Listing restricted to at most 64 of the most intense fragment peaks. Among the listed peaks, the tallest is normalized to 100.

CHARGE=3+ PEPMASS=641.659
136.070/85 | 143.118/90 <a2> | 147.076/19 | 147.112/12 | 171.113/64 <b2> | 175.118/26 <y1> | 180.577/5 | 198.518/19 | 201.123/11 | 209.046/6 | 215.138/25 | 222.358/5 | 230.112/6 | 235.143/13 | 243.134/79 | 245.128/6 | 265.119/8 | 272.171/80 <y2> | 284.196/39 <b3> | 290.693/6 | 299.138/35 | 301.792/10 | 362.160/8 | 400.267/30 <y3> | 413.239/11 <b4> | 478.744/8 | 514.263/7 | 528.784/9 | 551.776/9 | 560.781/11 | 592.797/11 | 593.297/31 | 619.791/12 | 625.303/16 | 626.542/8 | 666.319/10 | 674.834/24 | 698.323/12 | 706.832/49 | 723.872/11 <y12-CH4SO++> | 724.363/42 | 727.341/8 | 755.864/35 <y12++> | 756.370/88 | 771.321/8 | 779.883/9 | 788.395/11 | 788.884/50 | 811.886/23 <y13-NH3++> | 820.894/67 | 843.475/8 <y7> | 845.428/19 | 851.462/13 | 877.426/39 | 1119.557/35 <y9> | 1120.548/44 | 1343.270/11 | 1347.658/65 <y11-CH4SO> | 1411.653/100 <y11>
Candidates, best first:
1. GLLEVYEEM[Oxidation]NSNKKPR, 99%
Modified residues: oxidation on M9
Monoisotopic mass: 1921.9568 Da
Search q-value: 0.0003
Organism: Sordaria macrospora

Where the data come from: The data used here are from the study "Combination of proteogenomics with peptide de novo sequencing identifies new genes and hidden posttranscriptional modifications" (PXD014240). This sample is of Sordaria macrospora origin. Sample details: strain: R19027 (wild type); genotype: wild type; genome: PRJNA391581; material: mycelium; time: 7 days; medium: BMM liquid medium; method: trypsin digestion, pH 8. The peptides come from proteins digested with trypsin.